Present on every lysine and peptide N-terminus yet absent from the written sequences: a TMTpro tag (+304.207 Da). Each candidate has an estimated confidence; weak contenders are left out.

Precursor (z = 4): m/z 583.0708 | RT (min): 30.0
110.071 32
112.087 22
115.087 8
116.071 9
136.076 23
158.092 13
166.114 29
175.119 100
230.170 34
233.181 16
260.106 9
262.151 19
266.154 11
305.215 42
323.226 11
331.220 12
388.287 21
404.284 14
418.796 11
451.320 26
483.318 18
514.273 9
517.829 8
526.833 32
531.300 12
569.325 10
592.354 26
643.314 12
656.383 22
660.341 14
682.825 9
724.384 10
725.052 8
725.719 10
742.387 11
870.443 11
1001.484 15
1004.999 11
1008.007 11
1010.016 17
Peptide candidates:
#1 VKESMQMQVEAERR (very high)
Modifications: only the fixed ones
Formula: C85[13C]14H171N25[15N]4O30S2
Share of listed intensity explained: 63%
Cleavages seen: 10 of 13
Residues whose order the peaks leave open: M7-V9, A11-E12
Ion assignments:
175.119: y1
305.215: whole tag
526.833: b4++
166.114: y2++
592.354: b5++
656.383: b6++
112.087: imm(R-NH3)
483.318: b3++
1001.484: y8-NH3
660.341: y5
404.284: b1
158.092: y1-NH3
643.314: y5-NH3
531.300: y4
331.220: y2
418.796: b2++
266.154: y4++
870.443: y7-NH3
742.387: y6-NH3
260.106: MQ internal
514.273: y4-NH3
682.825: y11++
517.829: b4-H2O++

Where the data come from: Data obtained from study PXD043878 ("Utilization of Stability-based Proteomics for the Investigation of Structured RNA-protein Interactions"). Species: Homo sapiens. Conditions of this sample: strain: LNCaP; material: nuclear lysate. Protein digestion was performed with trypsin. Fragmentation was carried out by HCD, with Orbitrap Exploris 480 as the instrument.